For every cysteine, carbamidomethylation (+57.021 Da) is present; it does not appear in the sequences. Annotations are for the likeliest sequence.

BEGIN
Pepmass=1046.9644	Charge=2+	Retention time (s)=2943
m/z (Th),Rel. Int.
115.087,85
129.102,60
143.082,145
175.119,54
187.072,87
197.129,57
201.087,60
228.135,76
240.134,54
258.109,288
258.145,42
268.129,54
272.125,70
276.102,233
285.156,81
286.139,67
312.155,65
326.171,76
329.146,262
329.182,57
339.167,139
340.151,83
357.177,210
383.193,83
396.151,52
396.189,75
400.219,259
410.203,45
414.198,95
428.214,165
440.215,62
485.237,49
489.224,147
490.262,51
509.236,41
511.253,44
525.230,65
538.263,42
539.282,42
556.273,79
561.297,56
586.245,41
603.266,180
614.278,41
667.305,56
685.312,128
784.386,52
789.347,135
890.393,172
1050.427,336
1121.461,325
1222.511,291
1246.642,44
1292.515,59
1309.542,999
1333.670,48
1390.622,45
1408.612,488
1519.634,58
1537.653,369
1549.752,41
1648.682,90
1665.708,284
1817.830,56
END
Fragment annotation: 1309.542 is y11, 1408.612 is y12, 1537.653 is y13, 1050.427 is y8, 1121.461 is y9, 1222.511 is y10, 258.109 is int(QE), 1665.708 is y14, 329.146 is b4, 400.219 is a5, 276.102 is y2, 357.177 is int(VQE), 603.266 is y5, 890.393 is y7, 428.214 is b5, 489.224 is y4, 143.082 is b2, 339.167 is int(VQE-H2O), 789.347 is y6, 685.312 is b7, 414.198 is int(EGVQ), 1648.682 is y14-NH3, 187.072 is int(EG), 115.087 is a2, 285.156 is int(GVQ), 556.273 is b6, 228.135 is int(VQ), 272.125 is b3, 286.139 is int(EGV), 201.087 is int(AE), 1292.515 is y11-NH3, 1519.634 is y13-H2O, 1817.830 is b17, 667.305 is b7-H2O, 268.129 is int(EGV-H2O), 784.386 is b8, 410.203 is b5-H2O, 538.263 is b6-H2O, 586.245 is y5-NH3
Possible peptides:
1. AAEGVQEVSTACTWNGRPC [99%]
PTMs: only the fixed ones
Share of listed intensity explained: 83%
Backbone bonds with an ion: 15 of 18
Protein match: Alpha-1-syntrophin (SNTA1, Q13424)
Position in protein: 403-421
Neutral mass: 2091.914 Da
Residues the ladder does not order: G16-R17, P18-C19

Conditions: Sample organism: Homo sapiens. Conditions of this sample: clinical group: histologically normal; time: adult; material: frontal cortex; extract: basic reversed-phase peptide fractionation; method: basic reversed-phase fractionation, LTQ Orbitrap Elite; fraction: 24. For these spectra the fragmentation method was HCD.